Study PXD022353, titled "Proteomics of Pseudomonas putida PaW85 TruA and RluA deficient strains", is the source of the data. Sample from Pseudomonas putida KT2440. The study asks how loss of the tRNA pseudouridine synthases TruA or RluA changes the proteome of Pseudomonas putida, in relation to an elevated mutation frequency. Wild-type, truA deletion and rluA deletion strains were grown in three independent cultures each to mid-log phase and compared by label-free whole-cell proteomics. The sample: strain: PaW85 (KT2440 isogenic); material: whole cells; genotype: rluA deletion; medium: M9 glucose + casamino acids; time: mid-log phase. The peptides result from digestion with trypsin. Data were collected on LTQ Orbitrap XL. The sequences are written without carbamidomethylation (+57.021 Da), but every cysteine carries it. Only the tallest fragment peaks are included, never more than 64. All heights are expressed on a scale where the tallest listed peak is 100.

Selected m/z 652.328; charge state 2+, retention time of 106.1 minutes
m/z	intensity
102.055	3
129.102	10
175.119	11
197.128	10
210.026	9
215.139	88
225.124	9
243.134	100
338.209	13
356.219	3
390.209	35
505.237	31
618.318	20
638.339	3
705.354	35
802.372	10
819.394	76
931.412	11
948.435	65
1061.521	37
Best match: ELLENSLDSGAR
Confidence: secure
Formula: C53H90N16O22 | Protein match: DNA mismatch repair protein MutL (mutL, Q88DD1) | Location: 33-44 | Species: Pseudomonas putida | Measured neutral mass: 1302.641 Da
Identified fragments:
a1: 102.055
y1: 175.119
a2: 215.139
b2-H2O: 225.124
b2: 243.134
b3-H2O: 338.209
b3: 356.219
y4: 390.209
y5: 505.237
y6: 618.318
y7: 705.354
y8-NH3: 802.372
y8: 819.394
y9-NH3: 931.412
y9: 948.435
y10: 1061.521